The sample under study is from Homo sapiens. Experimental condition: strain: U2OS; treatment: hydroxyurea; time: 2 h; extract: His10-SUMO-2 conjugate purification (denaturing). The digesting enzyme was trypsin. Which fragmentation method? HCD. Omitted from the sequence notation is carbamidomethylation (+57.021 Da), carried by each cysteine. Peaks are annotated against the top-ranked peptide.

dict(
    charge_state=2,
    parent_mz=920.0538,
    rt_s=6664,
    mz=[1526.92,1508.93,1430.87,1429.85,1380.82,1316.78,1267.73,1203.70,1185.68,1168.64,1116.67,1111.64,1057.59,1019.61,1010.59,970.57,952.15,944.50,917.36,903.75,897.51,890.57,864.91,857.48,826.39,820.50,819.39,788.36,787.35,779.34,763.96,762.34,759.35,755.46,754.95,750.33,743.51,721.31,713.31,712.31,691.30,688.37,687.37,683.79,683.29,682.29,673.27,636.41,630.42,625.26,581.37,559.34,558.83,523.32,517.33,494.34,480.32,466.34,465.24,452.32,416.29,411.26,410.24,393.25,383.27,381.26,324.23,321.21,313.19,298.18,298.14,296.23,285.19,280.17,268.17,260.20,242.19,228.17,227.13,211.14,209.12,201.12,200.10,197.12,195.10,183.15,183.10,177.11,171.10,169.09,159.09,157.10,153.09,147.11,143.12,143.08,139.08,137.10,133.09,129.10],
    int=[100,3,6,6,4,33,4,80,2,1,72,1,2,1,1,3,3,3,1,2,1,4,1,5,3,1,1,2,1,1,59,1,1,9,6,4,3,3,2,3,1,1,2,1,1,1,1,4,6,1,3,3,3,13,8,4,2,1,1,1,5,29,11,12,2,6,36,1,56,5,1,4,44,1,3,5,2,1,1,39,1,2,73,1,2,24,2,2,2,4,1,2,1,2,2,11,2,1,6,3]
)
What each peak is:
mz,ion
147.11,y1 +K
260.20,y2 +L
416.29,y4 +GV
517.33,y5 +T
630.42,y6 +L
743.51,y7 +L
890.57,y8 +F
1019.61,y9 +E
1116.67,y10 +P
558.83,y10++
1203.70,y11 +S
1316.78,y12 +L
1429.85,y13 +L
1526.92,y14 +P
763.96,y14++
143.08,b1 +[+43.0058]-V
200.10,b2 +G
313.19,b3 +L
410.24,b4 +P
523.32,b5 +L
636.41,b6 +L
129.10,y1-H2O
242.19,y2-H2O
1185.68,y11-H2O
754.95,y14-H2O++
285.19,a3
157.10,int GV
183.15,int LP-CO
201.12,int LS
211.14,int LP
268.17,int GLP
280.17,int LSP-H2O
298.18,int LSP
324.23,int LPL
411.26,int PLLS
559.34,y10++ isotope
755.46,y14-H2O++ isotope
1430.87,y13 isotope
Best candidate: [+43.0058]-VGLPLLSPEFLLTGVLK
Reliability: firm, 99%
Next best: nothing close
Modifications: carbamylation on the N-terminus; Theoretical neutral mass: 1838.0917 Da; Precursor mass error: +0.7 ppm; Cleavages seen: 15 of 16; Protein's organism: Homo sapiens